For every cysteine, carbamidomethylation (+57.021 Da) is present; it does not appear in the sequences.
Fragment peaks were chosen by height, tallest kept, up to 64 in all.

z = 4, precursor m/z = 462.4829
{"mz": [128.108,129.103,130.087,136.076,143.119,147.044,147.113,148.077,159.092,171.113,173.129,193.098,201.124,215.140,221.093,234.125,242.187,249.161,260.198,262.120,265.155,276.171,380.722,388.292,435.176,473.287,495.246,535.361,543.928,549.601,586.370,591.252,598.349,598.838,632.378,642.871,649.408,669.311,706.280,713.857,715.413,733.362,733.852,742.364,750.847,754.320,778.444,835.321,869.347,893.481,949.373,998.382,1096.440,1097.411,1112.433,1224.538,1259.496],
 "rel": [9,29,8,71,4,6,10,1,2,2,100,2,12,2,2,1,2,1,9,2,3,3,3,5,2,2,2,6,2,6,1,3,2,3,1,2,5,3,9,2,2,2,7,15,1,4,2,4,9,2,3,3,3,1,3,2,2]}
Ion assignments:
* 147.113 = y1 +K
* 260.198 = y2 +L
* 388.292 = y3 +K
* 535.361 = y4 +F
* 649.408 = y5 +N
* 778.444 = y6 +E
* 893.481 = y7 +D
* 713.857 = y11++
* 742.364 = y12++ +G
* 495.246 = y12+++
* 549.601 = y13+++ +Y
* 201.124 = b2 +SI
* 129.103 = y1-H2O
* 130.087 = y1-NH3
* 242.187 = y2-H2O
* 632.378 = y5-NH3
* 380.722 = y6-H2O++
* 733.362 = y12-H2O++
* 733.852 = y12-NH3++
* 173.129 = a2
* 193.098 = internal YG-CO
* 221.093 = internal YG
* 234.125 = internal NF-CO
* 262.120 = internal NF
* 276.171 = internal FK
* 136.076 = Imm-Y
Likeliest peptide: SIYGDRFDDENFKLK, probability 0.99
Mods: none | Error: +6.9 ppm | Cleavages seen: 10 of 14 | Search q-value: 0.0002 | Order taken from the database: S1-I2, D5-D8

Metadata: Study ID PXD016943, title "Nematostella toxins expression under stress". Sample source (organism): Nematostella vectensis. Sample details: material: whole polyps (3 females pooled); strain: North Carolina population; treatment: control (20 °C, normal conditions). Proteolytic enzyme: trypsin. Fragmentation: HCD; instrument: Q Exactive.